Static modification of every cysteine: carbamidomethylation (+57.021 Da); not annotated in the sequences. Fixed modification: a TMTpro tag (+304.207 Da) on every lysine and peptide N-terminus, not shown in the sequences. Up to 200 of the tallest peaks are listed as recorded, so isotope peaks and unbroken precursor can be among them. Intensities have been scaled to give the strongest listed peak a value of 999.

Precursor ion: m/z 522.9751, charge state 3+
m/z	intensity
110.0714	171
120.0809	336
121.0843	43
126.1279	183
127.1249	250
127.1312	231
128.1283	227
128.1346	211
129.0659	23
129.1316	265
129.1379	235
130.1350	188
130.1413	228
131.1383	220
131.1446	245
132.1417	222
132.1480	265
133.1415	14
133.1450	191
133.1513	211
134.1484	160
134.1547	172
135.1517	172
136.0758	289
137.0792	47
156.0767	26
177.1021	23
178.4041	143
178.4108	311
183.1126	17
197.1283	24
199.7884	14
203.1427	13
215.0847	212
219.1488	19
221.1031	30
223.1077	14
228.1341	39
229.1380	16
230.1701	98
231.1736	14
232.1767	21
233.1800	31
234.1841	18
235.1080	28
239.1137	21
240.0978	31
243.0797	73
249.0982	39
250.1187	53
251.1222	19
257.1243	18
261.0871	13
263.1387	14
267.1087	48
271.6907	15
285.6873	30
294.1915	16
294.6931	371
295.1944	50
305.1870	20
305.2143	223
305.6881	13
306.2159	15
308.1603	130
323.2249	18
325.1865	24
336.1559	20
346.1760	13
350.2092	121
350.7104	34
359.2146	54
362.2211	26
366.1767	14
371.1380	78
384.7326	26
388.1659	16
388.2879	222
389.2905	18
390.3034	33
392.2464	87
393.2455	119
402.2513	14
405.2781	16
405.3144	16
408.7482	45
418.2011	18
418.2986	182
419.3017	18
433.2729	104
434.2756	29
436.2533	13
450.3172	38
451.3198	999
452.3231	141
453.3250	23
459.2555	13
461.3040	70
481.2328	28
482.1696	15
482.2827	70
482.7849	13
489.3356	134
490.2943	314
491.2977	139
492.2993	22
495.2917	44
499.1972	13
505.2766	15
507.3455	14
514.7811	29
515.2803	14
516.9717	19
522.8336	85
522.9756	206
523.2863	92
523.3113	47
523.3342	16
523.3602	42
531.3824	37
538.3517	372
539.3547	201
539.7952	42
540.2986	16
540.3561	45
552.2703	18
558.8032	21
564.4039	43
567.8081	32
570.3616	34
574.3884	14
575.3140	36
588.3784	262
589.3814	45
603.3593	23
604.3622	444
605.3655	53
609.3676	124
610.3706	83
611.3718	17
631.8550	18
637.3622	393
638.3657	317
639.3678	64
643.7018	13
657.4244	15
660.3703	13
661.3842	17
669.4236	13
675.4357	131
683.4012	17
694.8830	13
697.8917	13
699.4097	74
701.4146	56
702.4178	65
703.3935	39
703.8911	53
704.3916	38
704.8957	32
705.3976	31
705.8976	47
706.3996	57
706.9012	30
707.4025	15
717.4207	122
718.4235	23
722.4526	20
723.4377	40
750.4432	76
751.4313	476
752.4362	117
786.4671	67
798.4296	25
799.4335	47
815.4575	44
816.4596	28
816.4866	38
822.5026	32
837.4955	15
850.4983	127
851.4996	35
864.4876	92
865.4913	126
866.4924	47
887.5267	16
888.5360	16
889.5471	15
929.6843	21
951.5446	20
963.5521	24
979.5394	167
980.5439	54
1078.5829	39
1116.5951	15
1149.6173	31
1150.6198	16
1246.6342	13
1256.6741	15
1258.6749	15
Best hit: IAN[+0.9840]FVEHK
Assignment confidence: firm, 99%
Molecular formula: C60[13C]14H117N13[15N]4O19
Theoretical neutral mass: 1565.9063 Da
Error: -1.8 ppm
Intensity explained: 58%
Bond coverage: 7 of 7
Source protein: SEC23-interacting protein (SEC23IP, Q9Y6Y8)
Species: Homo sapiens
Residues the ladder does not order: none
Annotated peaks: y1 = 451.3198; y2 = 588.3784; y2^2 = 294.6931; y3 = 717.4207; y3^2 = 359.2146; y4 = 816.4866; y4^2 = 408.7482; y5 = 963.5521; y5^2 = 482.2827; y6 = 1078.5829; y6^2 = 539.7952; y7 = 1149.6173; y7^2 = 575.3140; b1 = 418.2986; b2 = 489.3356; b3 = 604.3622; b4 = 751.4313; b5 = 850.4983; b6 = 979.5394; b7 = 1116.5951; b7^2 = 558.8032; y3-18 = 699.4097; y3-18^2 = 350.2092; a1 = 390.3034; a4 = 723.4377; a5 = 822.5026; a6 = 951.5446; prec-18^3 = 516.9717; prec^3 = 522.9756; int. EH-28 = 239.1137; int. EH-18 = 249.0982; int. EH = 267.1087; int. VEH = 366.1767; immonium H = 110.0714; immonium F = 120.0809; intact tag = 305.2143; tag reporter = 126.1279; tag reporter = 127.1249; tag reporter = 127.1312; tag reporter = 128.1283; tag reporter = 128.1346; tag reporter = 129.1316; tag reporter = 129.1379; tag reporter = 130.1350; tag reporter = 130.1413; tag reporter = 131.1383; tag reporter = 131.1446; tag reporter = 132.1417; tag reporter = 132.1480; tag reporter = 133.1415; tag reporter = 133.1450; tag reporter = 133.1513; tag reporter = 134.1484; tag reporter = 134.1547; tag reporter = 135.1517; immonium F iso1 = 121.0843; y2^2 iso1 = 295.1944; intact tag iso1 = 306.2159; y3-18^2 iso1 = 350.7104; b1 iso1 = 419.3017; y1 iso1 = 452.3231; y1 iso2 = 453.3250; y5^2 iso1 = 482.7849; prec^3 iso1 = 523.3113; y6^2 iso1 = 540.2986; y2 iso1 = 589.3814; b3 iso1 = 605.3655; y3 iso1 = 718.4235; b4 iso1 = 752.4362; b5 iso1 = 851.4996; b6 iso1 = 980.5439; y7 iso1 = 1150.6198

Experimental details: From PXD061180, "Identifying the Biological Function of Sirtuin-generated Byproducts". In terms of species, the sample is from Homo sapiens. The digesting enzyme was trypsin. Recorded with HCD fragmentation (instrument: Orbitrap Fusion Lumos).